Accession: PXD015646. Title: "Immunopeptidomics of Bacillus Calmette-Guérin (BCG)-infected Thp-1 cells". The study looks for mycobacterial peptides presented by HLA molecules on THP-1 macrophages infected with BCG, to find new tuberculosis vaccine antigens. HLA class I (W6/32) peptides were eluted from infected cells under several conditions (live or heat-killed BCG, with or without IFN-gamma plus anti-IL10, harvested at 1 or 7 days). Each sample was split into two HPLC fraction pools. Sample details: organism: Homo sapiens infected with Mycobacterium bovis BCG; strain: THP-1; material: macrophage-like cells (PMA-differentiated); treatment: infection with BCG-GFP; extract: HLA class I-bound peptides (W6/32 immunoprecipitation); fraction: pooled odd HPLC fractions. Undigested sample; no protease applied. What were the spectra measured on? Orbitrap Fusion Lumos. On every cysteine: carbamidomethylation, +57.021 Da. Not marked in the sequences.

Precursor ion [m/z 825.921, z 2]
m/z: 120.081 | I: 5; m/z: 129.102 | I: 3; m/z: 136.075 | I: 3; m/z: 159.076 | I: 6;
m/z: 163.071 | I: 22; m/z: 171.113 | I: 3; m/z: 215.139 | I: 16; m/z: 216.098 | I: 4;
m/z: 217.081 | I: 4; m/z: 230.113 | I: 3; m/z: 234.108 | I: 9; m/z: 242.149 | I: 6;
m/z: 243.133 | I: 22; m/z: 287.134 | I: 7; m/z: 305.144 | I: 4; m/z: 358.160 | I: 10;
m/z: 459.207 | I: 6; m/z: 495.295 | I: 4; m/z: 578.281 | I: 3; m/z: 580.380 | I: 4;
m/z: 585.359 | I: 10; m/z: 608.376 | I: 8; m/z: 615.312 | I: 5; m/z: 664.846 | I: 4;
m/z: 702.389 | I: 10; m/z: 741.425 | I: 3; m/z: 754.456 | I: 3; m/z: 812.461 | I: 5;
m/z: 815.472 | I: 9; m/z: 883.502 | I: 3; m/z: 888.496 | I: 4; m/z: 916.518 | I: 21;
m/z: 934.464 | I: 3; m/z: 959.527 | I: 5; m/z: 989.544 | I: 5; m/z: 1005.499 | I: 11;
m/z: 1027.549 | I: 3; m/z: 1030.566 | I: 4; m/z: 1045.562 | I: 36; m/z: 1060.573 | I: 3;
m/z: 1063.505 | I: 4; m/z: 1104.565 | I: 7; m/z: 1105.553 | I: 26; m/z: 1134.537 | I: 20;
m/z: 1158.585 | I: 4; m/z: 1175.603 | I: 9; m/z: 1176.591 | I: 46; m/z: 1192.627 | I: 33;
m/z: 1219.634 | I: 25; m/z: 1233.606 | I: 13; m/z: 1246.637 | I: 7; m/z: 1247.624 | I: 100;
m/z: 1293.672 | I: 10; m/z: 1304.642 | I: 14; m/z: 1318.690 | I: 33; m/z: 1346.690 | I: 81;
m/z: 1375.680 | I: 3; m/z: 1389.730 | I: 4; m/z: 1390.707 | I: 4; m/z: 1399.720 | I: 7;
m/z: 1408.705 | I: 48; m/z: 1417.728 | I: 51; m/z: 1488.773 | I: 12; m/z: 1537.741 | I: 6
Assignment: IEDTFETLRAAVAASG (prob. 0.99)
Formula: C71H115N19O26; Calculated monoisotopic mass: 1649.8261 Da; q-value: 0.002; From protein: Transforming growth factor-beta-induced protein ig-h3 (TGFBI, Q15582); Protein positions: 249-264; Neutral mass: 1649.827 Da; Residues whose order the peaks leave open: S15-G16
Labelled peaks:
m/z: 120.081 | I: 5 = imm F; m/z: 129.102 | I: 3 = n/a; m/z: 136.075 | I: 3 = n/a; m/z: 159.076 | I: 6 = int AS;
m/z: 163.071 | I: 22 = y2; m/z: 171.113 | I: 3 = int AV; m/z: 215.139 | I: 16 = a2; m/z: 216.098 | I: 4 = y3-H2O;
m/z: 217.081 | I: 4 = int DT; m/z: 230.113 | I: 3 = int AAS; m/z: 234.108 | I: 9 = y3; m/z: 242.149 | I: 6 = int AAV;
m/z: 243.133 | I: 22 = b2; m/z: 287.134 | I: 7 = y4-H2O; m/z: 305.144 | I: 4 = y4; m/z: 358.160 | I: 10 = b3;
m/z: 459.207 | I: 6 = b4; m/z: 495.295 | I: 4 = n/a; m/z: 578.281 | I: 3 = n/a; m/z: 580.380 | I: 4 = n/a;
m/z: 585.359 | I: 10 = n/a; m/z: 608.376 | I: 8 = n/a; m/z: 615.312 | I: 5 = b11-H2O++; m/z: 664.846 | I: 4 = b12-H2O++;
m/z: 702.389 | I: 10 = y8; m/z: 741.425 | I: 3 = n/a; m/z: 754.456 | I: 3 = n/a; m/z: 812.461 | I: 5 = n/a;
m/z: 815.472 | I: 9 = y9; m/z: 883.502 | I: 3 = n/a; m/z: 888.496 | I: 4 = n/a; m/z: 916.518 | I: 21 = y10;
m/z: 934.464 | I: 3 = n/a; m/z: 959.527 | I: 5 = n/a; m/z: 989.544 | I: 5 = n/a; m/z: 1005.499 | I: 11 = n/a;
m/z: 1027.549 | I: 3 = y11-H2O; m/z: 1030.566 | I: 4 = n/a; m/z: 1045.562 | I: 36 = y11; m/z: 1060.573 | I: 3 = n/a;
m/z: 1063.505 | I: 4 = n/a; m/z: 1104.565 | I: 7 = n/a; m/z: 1105.553 | I: 26 = b9; m/z: 1134.537 | I: 20 = n/a;
m/z: 1158.585 | I: 4 = b10-H2O; m/z: 1175.603 | I: 9 = y12-NH3; m/z: 1176.591 | I: 46 = b10; m/z: 1192.627 | I: 33 = y12;
m/z: 1219.634 | I: 25 = a11; m/z: 1233.606 | I: 13 = n/a; m/z: 1246.637 | I: 7 = n/a; m/z: 1247.624 | I: 100 = b11;
m/z: 1293.672 | I: 10 = y13; m/z: 1304.642 | I: 14 = n/a; m/z: 1318.690 | I: 33 = a12; m/z: 1346.690 | I: 81 = b12;
m/z: 1375.680 | I: 3 = n/a; m/z: 1389.730 | I: 4 = a13; m/z: 1390.707 | I: 4 = n/a; m/z: 1399.720 | I: 7 = b13-H2O;
m/z: 1408.705 | I: 48 = y14; m/z: 1417.728 | I: 51 = b13; m/z: 1488.773 | I: 12 = b14; m/z: 1537.741 | I: 6 = y15